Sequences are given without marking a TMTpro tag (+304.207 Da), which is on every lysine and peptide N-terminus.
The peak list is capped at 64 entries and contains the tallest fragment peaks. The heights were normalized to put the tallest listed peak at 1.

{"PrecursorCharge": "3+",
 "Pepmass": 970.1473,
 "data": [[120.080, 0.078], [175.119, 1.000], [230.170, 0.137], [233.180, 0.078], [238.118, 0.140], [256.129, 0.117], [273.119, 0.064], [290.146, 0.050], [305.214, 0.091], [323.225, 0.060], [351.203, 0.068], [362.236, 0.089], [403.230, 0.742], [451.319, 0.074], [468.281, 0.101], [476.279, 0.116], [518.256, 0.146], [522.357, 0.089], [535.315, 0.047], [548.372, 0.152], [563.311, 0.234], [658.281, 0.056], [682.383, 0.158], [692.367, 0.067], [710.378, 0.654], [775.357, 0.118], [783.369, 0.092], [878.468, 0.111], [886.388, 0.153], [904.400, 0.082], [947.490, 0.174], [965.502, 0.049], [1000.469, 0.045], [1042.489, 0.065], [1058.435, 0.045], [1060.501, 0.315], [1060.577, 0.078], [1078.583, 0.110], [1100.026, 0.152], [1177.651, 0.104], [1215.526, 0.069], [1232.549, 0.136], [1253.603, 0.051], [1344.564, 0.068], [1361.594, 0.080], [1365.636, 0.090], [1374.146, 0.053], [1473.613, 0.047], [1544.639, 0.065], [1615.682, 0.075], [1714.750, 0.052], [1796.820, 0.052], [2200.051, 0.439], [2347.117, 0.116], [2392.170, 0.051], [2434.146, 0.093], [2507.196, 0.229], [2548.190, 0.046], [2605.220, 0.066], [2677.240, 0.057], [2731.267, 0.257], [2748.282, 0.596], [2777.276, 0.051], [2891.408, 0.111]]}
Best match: GNSFPASLVVAAEEGDREQEDLDR
Assignment confidence: near certain
Molecular formula: C116[13C]7H195N33[15N]2O46 | Calculated monoisotopic mass: 2907.4171 Da | Matched intensity: 65% | Cleavages seen: 17 of 23
Annotated peaks: y1 (175.119); y3 (403.230); b4 (710.378); y8 (1060.501); b3 (563.311); b7-H2O (947.490); a4 (682.383); y7-H2O (886.388); y20(2+) (1100.026); y4 (518.256); internal-PAS-H2O (238.118); y10 (1232.549); y6 (775.357); internal-PAS (256.129); b2 (476.279); b6 (878.468); b8 (1078.583); b9 (1177.651); internal-PASLV (468.281); whole tag (305.214); b1 (362.236); y7 (904.400); y11 (1361.594); b8-H2O (1060.577); immonium F (120.080); y14-NH3 (1615.682); y10-NH3 (1215.526); y11-NH3 (1344.564); b4-H2O (692.367); y13-NH3 (1544.639); y8-H2O (1042.489); y2-NH3 (273.119); y15-NH3 (1714.750); b21(2+) (1253.603); y2 (290.146); b7 (965.502); y12-NH3 (1473.613); a3 (535.315)

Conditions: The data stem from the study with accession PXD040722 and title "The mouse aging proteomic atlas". Taxon: Mus musculus. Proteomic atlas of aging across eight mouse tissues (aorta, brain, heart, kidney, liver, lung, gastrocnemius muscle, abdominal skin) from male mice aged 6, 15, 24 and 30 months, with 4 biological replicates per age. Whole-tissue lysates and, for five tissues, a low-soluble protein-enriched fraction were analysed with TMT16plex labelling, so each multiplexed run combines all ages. Recorded for this sample: strain: C57BL/6J; genotype: wild type; mixed in run: ages 6, 15, 24 and 30 months. The digestion used trypsin. The spectra were recorded on Orbitrap Fusion Lumos.